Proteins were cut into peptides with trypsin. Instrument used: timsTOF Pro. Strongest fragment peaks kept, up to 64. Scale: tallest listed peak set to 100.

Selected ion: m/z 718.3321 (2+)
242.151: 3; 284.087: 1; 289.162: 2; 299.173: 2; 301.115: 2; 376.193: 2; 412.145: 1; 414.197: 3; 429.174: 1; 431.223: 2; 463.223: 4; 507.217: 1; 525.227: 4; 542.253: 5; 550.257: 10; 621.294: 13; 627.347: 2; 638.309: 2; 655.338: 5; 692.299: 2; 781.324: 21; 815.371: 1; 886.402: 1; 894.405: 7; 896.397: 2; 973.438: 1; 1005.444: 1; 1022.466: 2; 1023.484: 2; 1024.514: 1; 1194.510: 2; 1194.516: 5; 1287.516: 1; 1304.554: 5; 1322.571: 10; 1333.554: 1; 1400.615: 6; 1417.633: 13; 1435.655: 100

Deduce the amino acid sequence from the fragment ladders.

The precursor ion at m/z 718.3321 carries charge 2+, so its neutral mass is 1434.650 Da.

Start at 19.018 (water plus a proton) and follow the y series from the C-terminus:
y2 289.162: +270.144 = perhaps N + R (order unknown)
y3 376.193: +87.031 = S
y4 463.223: +87.030 = S
y5 550.257: +87.034 = S
y6 621.294: +71.037 = A
y7 781.324: +160.030 = C(+57.02)
y8 894.405: +113.081 = L/I
y9 1022.466: +128.061 = Q
y11 1194.516: +172.050 = perhaps D + G (order unknown)
y12 1322.571: +128.055 = Q
Last y ion to MH+: 113.09 = L/I

b series read N-terminus first; origin at a proton (1.007):
b2 242.151: +241.144 = perhaps L/I + Q (order unknown)
b3 299.173: +57.022 = G
b4 414.197: +115.024 = D
b5 542.253: +128.056 = Q
b6 655.338: +113.085 = L/I
b7 815.371: +160.033 = C(+57.02)
b8 886.402: +71.031 = A
b9 973.438: +87.036 = S

These steps get as far as LQGDQLC[+57.0215]ASSS[gap 270.144], leaving the gaps open. Each L may be isoleucine.

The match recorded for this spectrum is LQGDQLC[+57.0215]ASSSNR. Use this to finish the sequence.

270.144 = NR (calculated 270.144)
Total: 1434.652 Da calculated, 1434.650 Da from the precursor.

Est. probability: 0.99
Peak labels:
| m/z | ion |
|---|---|
| 242.151 | b2 |
| 289.162 | y2 |
| 299.173 | b3 |
| 301.115 | internal QGD |
| 376.193 | y3 |
| 414.197 | b4 |
| 429.174 | internal QGDQ |
| 463.223 | y4 |
| 525.227 | b5-NH3 |
| 542.253 | b5 |
| 550.257 | y5 |
| 621.294 | y6 |
| 627.347 | a6 |
| 638.309 | b6-NH3 |
| 655.338 | b6 |
| 781.324 | y7 |
| 815.371 | b7 |
| 886.402 | b8 |
| 894.405 | y8 |
| 973.438 | b9 |
| 1005.444 | y9-NH3 |
| 1022.466 | y9 |
| 1194.516 | y11 |
| 1304.554 | y12-H2O |
| 1322.571 | y12 |
| 1435.655 | p |